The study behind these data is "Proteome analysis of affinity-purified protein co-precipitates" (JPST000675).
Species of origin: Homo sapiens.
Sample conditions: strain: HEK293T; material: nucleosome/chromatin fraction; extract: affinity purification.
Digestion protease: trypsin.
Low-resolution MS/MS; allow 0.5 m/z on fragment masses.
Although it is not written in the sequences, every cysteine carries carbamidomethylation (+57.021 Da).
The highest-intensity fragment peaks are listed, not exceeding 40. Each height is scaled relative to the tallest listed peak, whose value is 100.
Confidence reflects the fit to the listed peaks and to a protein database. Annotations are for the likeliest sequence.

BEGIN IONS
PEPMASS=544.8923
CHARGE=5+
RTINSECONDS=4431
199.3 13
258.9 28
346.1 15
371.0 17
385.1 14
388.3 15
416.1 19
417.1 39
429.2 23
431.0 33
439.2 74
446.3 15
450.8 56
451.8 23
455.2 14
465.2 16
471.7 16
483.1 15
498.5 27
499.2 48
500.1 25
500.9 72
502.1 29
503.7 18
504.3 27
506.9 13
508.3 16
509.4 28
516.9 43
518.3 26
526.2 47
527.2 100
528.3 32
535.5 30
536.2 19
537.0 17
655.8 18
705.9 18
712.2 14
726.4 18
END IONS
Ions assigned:
y3	417.1
b4	499.2
y11++	655.8
b12++	705.9
b6-NH3	726.4
Proposed peptide: RTLQEDLVKDVLSNAHIQNELER
Probability correct: 0.90
Modifications: none
Chemical formula: C115H194N36O40
Species: Homo sapiens
Stretches of unproven order: R1-Q4, E5-L12, S13-E20, L21-R23